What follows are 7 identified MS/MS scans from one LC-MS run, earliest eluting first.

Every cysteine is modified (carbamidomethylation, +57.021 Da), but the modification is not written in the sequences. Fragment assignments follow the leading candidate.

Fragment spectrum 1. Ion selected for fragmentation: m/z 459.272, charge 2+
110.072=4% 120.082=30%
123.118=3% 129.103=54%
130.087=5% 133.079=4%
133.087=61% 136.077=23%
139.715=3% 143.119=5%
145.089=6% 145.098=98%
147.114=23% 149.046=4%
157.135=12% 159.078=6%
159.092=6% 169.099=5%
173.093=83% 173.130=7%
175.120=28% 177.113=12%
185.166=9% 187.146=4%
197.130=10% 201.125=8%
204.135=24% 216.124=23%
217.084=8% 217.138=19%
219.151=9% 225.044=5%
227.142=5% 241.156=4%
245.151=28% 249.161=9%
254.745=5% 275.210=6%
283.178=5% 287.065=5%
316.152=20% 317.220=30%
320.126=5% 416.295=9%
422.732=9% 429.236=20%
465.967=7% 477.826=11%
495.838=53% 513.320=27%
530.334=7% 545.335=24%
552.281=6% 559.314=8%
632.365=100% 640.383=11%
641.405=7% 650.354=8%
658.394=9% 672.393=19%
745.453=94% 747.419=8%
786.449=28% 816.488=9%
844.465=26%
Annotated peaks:
y1-H2O: 129.103
y1-NH3: 130.087
a2: 145.098
y1: 147.114
b2: 173.093
internal IS-CO: 173.130
internal IS: 201.125
y2: 204.135
internal SE: 217.084
internal SEV: 316.152
y3: 317.220
internal ISEV: 429.236
y5: 545.335
y6: 632.365
y7: 745.453
y8: 816.488
Top hit: TAISEVIGK 0.99
Modifications: none; Formula: C40H72N10O14; Share of listed intensity explained: 50%; Source protein: Centromere/kinetochore protein zw10 homolog (ZW10, O43264)

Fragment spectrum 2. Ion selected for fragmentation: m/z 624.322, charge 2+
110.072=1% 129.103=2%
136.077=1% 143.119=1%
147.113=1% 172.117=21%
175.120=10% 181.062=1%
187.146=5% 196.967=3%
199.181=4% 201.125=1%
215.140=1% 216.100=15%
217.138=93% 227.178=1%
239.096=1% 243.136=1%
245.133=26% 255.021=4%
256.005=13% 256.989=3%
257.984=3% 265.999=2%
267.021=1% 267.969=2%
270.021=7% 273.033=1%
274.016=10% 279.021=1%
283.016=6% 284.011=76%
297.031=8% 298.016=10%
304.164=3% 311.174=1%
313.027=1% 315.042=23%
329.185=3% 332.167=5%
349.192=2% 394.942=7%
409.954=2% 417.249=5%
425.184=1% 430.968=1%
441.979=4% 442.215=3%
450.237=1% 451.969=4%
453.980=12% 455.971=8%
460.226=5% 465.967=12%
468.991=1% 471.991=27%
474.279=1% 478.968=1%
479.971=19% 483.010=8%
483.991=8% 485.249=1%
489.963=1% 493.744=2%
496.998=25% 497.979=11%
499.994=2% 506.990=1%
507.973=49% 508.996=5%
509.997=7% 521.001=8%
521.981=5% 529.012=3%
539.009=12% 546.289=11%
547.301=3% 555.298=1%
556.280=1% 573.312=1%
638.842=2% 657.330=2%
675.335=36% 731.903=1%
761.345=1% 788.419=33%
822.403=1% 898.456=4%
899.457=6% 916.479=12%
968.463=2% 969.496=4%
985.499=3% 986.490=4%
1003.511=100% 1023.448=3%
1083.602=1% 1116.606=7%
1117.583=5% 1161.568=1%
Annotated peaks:
y1: 175.120
internal IS: 201.125
internal IE-CO: 215.140
internal SQ: 216.100
a2: 217.138
internal IE: 243.136
b2: 245.133
y2: 304.164
internal ISQ-H2O: 311.174
internal ISQ: 329.185
b3: 332.167
y3: 417.249
b4-H2O: 442.215
b4: 460.226
y8-NH3++: 493.744
y4: 546.289
b5-H2O: 555.298
b5-NH3: 556.280
b5: 573.312
y5-H2O: 657.330
y5: 675.335
y6: 788.419
y7-NH3: 899.457
y7: 916.479
y8-H2O: 985.499
y8-NH3: 986.490
y8: 1003.511
y9: 1116.606
Top hit: MISQIEEIER 0.99
Modifications: none; Formula: C52H90N14O19S; Share of listed intensity explained: 44%; Source protein: RAD50-interacting protein 1 (RINT1, Q6NUQ1)

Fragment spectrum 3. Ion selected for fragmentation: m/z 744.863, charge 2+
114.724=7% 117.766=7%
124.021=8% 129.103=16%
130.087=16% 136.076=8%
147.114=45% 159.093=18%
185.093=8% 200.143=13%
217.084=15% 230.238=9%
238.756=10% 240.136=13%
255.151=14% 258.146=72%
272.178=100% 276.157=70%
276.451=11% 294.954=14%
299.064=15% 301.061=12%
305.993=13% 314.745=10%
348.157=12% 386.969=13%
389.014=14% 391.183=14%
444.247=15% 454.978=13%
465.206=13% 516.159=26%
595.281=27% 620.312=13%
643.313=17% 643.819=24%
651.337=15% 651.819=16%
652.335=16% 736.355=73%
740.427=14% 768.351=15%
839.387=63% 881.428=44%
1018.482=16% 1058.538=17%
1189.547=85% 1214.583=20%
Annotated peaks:
y1-H2O: 129.103
y1-NH3: 130.087
y1: 147.114
imm W: 159.093
y2-H2O: 258.146
a2: 272.178
y2: 276.157
y3: 391.183
y10++: 595.281
y11-NH3++: 643.313
y11-NH3++ isotope: 643.819
y5: 651.337
y11++: 651.819
p-NH3++: 736.355
y7: 881.428
y8: 1018.482
y10: 1189.547
Top hit: WIGNHTEFLDEK 0.99
Modifications: none; Formula: C68H97N17O21; Share of listed intensity explained: 60%; Source protein: RAD50-interacting protein 1 (RINT1, Q6NUQ1)

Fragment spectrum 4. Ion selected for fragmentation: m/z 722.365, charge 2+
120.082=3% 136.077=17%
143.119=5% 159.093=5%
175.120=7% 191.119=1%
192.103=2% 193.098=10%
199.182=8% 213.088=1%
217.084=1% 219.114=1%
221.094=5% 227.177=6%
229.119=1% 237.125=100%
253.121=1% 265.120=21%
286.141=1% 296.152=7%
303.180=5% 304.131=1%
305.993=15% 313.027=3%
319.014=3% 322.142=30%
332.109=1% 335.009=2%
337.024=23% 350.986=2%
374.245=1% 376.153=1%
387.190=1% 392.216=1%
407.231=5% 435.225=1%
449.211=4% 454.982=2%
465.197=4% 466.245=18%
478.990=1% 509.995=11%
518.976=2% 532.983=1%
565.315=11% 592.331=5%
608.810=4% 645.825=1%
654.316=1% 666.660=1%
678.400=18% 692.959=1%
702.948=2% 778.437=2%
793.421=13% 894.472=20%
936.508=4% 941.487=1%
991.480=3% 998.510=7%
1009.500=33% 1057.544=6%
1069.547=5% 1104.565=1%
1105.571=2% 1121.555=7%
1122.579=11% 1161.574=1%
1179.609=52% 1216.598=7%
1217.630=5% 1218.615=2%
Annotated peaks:
imm Y: 136.077
y1: 175.120
internal YG-CO: 193.098
internal DT: 217.084
internal YG: 221.094
internal LD: 229.119
a2: 237.125
b2: 265.120
internal GLD: 286.141
y2: 303.180
b3-H2O: 304.131
b3: 322.142
internal DTD: 332.109
internal GLDT: 387.190
a4: 407.231
b4: 435.225
y3-NH3: 449.211
y3: 466.245
y4: 565.315
y5: 678.400
y6: 793.421
y7: 894.472
y8-H2O: 991.480
y8: 1009.500
y9-H2O: 1104.565
y9-NH3: 1105.571
y9: 1122.579
y10: 1179.609
Top hit: TYGLDTDLVYQR 0.99
Modifications: none; Formula: C64H98N16O22; Share of listed intensity explained: 69%; Source protein: NBAS subunit of NRZ tethering complex (NBAS, A2RRP1)

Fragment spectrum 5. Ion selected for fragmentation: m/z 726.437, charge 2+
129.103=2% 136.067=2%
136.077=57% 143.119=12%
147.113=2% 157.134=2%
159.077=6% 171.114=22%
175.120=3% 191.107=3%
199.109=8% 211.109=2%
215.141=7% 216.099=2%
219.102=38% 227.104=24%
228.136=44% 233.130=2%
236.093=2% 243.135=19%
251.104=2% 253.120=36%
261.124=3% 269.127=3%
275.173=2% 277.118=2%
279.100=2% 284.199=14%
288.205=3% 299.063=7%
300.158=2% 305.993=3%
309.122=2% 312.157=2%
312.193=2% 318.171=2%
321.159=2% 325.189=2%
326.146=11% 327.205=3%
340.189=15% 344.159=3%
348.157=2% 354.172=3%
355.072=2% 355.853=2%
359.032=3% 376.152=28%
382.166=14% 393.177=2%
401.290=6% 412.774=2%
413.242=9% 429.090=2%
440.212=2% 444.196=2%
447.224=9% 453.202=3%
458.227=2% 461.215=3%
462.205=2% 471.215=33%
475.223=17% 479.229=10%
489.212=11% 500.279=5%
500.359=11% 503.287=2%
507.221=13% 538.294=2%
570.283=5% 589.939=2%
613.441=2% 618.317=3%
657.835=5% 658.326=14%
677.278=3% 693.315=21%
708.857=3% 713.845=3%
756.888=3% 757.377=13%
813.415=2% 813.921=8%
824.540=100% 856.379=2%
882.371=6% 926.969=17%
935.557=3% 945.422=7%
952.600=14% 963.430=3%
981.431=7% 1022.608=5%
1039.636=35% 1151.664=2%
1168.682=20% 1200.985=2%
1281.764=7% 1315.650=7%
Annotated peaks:
a2: 143.119
b2: 171.114
y1: 175.120
b3: 284.199
y2: 288.205
internal PNI: 325.189
internal NIV: 327.205
y3: 401.290
y7++: 412.774
b4: 413.242
internal IESQ: 458.227
b5: 500.279
y4: 500.359
y5: 613.441
y7: 824.540
y8: 952.600
y9-NH3: 1022.608
y9: 1039.636
y10: 1168.682
y11: 1281.764
Top hit: AVIESQPNIVIIR 0.99
Modifications: none; Formula: C65H114N18O19; Share of listed intensity explained: 31%; Source protein: Centromere/kinetochore protein zw10 homolog (ZW10, O43264)

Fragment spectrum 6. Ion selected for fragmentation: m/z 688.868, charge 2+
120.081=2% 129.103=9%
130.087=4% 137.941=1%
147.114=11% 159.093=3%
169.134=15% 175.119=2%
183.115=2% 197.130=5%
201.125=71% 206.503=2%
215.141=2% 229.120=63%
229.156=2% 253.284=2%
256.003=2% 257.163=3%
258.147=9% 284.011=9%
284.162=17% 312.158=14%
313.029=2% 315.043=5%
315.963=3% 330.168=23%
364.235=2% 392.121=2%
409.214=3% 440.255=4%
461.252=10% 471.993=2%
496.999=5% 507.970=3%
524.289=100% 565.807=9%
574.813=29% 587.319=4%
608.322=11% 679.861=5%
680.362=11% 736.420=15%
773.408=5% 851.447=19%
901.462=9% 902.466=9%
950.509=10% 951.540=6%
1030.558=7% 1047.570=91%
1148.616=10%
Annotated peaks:
imm F: 120.081
y1-H2O: 129.103
y1-NH3: 130.087
y1: 147.114
imm W: 159.093
internal PV-CO: 169.134
internal PV: 197.130
a2: 201.125
internal LT: 215.141
b2: 229.120
y2-H2O: 257.163
y2-NH3: 258.147
b3-H2O: 312.158
b3: 330.168
b4-H2O: 409.214
internal PVDK: 440.255
y3: 461.252
y8++: 524.289
y9-H2O++: 565.807
y9++: 574.813
internal PVDKF: 587.319
y4: 608.322
p-H2O++: 679.861
p-NH3++: 680.362
y5: 736.420
internal PVDKFW: 773.408
y6: 851.447
y7: 950.509
y8: 1047.570
y9: 1148.616
Top hit: DLTPVDKFWQK 0.99
Modifications: none; Formula: C65H97N15O18; Share of listed intensity explained: 86%; Source protein: Sec1 family domain-containing protein 1 (SCFD1, Q8WVM8)

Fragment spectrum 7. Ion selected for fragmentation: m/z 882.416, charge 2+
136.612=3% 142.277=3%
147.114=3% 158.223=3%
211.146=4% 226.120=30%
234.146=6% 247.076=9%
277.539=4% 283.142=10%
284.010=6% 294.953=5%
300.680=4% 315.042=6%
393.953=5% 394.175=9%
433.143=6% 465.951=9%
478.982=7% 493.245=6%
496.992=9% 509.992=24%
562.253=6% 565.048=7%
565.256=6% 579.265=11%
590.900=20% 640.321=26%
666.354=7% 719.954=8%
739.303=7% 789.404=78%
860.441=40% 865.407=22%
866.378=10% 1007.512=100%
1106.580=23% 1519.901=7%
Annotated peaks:
y1: 147.114
internal PL: 211.146
internal PQ: 226.120
y2: 234.146
b2: 247.076
internal GPQ: 283.142
b4: 433.143
y5: 579.265
y12++: 666.354
y7: 789.404
y8: 860.441
y9: 1007.512
y10: 1106.580
Top hit: MDEGPQVFAPLSEESK 0.99
Modifications: none; Formula: C76H118N18O28S; Share of listed intensity explained: 60%; Source protein: Centromere/kinetochore protein zw10 homolog (ZW10, O43264)

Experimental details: Organism of origin: Homo sapiens. Precursor fragmentation: HCD.